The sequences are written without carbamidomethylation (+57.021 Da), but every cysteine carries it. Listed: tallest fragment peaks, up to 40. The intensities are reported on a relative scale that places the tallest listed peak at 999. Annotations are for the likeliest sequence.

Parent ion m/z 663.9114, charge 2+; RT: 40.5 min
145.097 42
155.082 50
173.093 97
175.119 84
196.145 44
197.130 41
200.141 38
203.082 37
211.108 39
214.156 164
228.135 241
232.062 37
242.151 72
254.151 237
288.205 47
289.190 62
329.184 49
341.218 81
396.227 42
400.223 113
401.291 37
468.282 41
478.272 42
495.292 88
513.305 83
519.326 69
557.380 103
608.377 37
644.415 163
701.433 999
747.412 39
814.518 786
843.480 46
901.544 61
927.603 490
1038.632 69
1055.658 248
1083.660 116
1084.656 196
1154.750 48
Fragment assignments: 175.119 = y1 +R, 288.205 = y2 +L, 401.291 = y3 +I, 557.380 = y5 +GV, 644.415 = y6 +S, 701.433 = y7 +G, 814.518 = y8 +L, 927.603 = y9 +L, 1055.658 = y10 +Q, 173.093 = b2 +AT, 400.223 = b4 +VQ, 513.305 = b5 +L, 1038.632 = y10-NH3, 519.326 = y10-H2O(2+), 155.082 = b2-H2O, 254.151 = b3-H2O, 495.292 = b5-H2O, 608.377 = b6-H2O, 145.097 = a2, 200.141 = VQ-CO internal, 214.156 = QL-CO internal, 228.135 = VQ internal, 242.151 = QL internal, 329.184 = TVQ internal, 341.218 = VQL internal
Proposed sequence: ATVQLLGSGVILR
Confidence in the match: confident
Modified residues: none | Molecular formula: C59H107N17O17 | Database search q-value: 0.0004 | Residues whose order the peaks leave open: A1-T2, G9-V10

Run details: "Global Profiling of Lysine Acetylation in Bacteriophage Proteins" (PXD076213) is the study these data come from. SDS lysis with sonication, acetone precipitation, solubilisation in urea, RapiGest or deoxycholate, reduction and alkylation, trypsin digestion, C18 desalting, PTMScan acetyl-lysine immunoaffinity enrichment, LC-MS/MS on a Q Exactive HF. Digested with trypsin. Note that the data were acquired on Q Exactive HF with HCD fragmentation.